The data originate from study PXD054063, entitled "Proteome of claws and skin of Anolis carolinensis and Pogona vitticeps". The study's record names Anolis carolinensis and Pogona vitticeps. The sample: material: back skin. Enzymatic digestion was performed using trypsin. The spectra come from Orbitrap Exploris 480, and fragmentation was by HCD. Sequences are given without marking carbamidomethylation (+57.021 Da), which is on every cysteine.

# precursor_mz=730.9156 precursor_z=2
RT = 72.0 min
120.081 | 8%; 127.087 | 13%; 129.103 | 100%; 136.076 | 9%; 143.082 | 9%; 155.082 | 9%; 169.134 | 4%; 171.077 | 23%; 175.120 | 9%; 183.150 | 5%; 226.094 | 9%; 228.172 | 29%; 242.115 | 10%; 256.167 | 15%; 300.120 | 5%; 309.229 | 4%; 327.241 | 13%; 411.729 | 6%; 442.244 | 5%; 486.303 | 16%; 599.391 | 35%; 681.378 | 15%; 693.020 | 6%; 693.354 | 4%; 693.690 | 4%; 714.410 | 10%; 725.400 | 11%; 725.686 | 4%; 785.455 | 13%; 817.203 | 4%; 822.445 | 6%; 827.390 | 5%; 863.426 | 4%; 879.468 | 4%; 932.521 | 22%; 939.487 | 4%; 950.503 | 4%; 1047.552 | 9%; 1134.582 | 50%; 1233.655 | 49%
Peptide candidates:
  VKVSDFADIPTLR: almost certain
Precursor mass error: +9.0 ppm
Backbone bonds with an ion: 9 of 12
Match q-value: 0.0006
Protein: Mimecan (OGN, A0A6J0UNM0)
Residues: 142-154
Protein's organism: Pogona vitticeps
Measured neutral mass: 1459.817 Da
Explained peaks: 120.08 -> imm(F), 175.12 -> y1, 228.17 -> b2, 309.23 -> b3-H2O, 327.24 -> b3, 486.30 -> y4, 599.39 -> y5, 681.38 -> y12++, 785.46 -> y7, 932.52 -> y8, 1047.55 -> y9, 1134.58 -> y10, 1233.66 -> y11